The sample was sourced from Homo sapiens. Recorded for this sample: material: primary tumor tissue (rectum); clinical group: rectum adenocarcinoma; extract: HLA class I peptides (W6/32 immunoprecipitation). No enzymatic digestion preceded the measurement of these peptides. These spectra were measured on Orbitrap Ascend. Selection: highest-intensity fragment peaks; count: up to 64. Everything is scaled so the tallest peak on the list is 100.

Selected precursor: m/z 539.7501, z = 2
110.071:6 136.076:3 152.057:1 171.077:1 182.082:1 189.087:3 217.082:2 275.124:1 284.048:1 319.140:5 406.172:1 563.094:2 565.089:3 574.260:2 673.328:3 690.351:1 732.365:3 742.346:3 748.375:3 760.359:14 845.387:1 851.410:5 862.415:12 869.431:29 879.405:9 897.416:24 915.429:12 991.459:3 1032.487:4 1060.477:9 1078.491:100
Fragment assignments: 182.082 [y1 +Y], 319.140 [y2 +H], 406.172 [y3 +S], 748.375 [y6 +SRV], 862.415 [y7 +N], 991.459 [y8 +E], 217.082 [b2 +SE], 574.260 [b5 +NSR], 673.328 [b6 +V], 760.359 [b7 +S], 897.416 [b8 +H], 845.387 [y7-NH3], 742.346 [b7-H2O], 879.405 [b8-H2O], 189.087 [a2], 732.365 [a7], 1078.491 [precursor], 110.071 [imm(H)], 136.076 [imm(Y)]
Best candidate: SENSRVSHY
ID confidence: 99%
Calculated mass: 1077.4839 Da | Precursor mass error: +1.6 ppm | Intensity explained: 74%